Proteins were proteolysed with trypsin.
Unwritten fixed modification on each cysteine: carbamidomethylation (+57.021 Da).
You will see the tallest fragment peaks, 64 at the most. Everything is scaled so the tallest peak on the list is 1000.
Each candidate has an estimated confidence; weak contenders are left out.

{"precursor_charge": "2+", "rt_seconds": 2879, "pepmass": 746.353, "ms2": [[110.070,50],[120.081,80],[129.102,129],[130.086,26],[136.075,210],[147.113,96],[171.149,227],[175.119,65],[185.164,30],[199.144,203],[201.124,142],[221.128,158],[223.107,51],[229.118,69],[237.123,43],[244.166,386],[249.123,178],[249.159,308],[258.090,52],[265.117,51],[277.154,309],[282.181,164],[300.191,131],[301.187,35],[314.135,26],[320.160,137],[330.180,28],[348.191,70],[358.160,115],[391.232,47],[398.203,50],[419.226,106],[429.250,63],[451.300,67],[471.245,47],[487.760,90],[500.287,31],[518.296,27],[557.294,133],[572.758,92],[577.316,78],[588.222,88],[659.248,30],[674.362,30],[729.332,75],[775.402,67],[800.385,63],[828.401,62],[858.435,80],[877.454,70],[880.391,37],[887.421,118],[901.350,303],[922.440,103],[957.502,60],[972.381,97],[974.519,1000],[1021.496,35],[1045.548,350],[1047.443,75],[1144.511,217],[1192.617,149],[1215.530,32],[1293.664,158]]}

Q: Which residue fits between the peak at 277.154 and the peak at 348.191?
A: Spacing 71.037 -> alanine (A), residue mass 71.037.

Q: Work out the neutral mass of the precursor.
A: That works out to 1490.691 Da: (m/z − 1.00728) × 2.

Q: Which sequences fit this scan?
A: YLAPCSGWPTDPK [almost certain]

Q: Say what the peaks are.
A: y2 at 244.166 | b2 at 277.154 | a2 at 249.159 | y10 at 1144.511 | immonium Y at 136.075 | int. LAP at 282.181 | y5 at 557.294 | y1-H2O at 129.102 | y8 at 887.421 | y1 at 147.113 | y10²⁺ at 572.758 | int. PCSGW at 588.222 | y9 at 1047.443 | b3 at 348.191 | y7 at 800.385 | y11 at 1215.530 | b3-H2O at 330.180 | int. PTD at 314.135 | y1-NH3 at 130.086

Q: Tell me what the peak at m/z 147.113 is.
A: m/z 147.113 is labelled y1, which refers to the last residue (K), charge 1+.

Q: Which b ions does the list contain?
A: b2 and b3.

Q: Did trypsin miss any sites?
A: No missed sites.

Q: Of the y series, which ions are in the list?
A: y1, y2, y5, y7, y8, y9, y10 and y11.